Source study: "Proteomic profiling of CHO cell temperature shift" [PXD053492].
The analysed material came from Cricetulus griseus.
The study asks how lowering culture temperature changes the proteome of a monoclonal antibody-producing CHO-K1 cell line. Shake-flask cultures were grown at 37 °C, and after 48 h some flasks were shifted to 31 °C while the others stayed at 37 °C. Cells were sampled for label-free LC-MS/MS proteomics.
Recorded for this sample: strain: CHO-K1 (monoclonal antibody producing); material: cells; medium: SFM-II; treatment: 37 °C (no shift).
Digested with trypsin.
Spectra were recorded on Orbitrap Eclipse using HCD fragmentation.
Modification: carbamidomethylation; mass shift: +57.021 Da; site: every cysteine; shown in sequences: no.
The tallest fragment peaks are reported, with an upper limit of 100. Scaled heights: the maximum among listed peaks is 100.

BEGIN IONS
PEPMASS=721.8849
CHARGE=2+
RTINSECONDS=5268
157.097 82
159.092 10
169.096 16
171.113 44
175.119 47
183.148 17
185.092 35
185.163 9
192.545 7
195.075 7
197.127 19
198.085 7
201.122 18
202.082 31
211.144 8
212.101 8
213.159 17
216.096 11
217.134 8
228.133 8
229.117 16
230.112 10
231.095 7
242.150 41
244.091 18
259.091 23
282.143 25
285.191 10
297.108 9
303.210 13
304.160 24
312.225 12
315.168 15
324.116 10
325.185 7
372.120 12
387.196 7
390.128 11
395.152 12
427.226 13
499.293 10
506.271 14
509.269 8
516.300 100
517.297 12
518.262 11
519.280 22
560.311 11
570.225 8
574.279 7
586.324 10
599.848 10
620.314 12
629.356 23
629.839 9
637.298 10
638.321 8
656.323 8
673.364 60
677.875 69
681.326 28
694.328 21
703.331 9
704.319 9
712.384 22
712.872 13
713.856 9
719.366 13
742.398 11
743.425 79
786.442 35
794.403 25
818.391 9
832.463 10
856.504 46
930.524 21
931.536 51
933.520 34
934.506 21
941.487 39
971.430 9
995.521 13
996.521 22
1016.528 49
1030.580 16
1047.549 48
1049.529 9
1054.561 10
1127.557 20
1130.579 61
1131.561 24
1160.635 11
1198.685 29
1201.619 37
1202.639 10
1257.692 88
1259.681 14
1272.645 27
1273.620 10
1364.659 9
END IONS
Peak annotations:
* 175.119 = y1
* 516.300 = y4
* 743.425 = y6
* 856.504 = y7
* 1016.528 = y8
* 1130.579 = y9
* 1201.619 = y10
* 1272.645 = y11
* 171.113 = b2
* 242.150 = b3
* 427.226 = b5
* 570.225 = b6-NH3
* 712.872 = precursor-H2O^2
* 325.185 = internal NIP
Candidate: VAAANCINIPLMR, 99%
Molecular formula: C61H107N19O17S2
Precursor error: +1.3 ppm
Share of listed intensity explained: 27%
Bond coverage: 8 of 12
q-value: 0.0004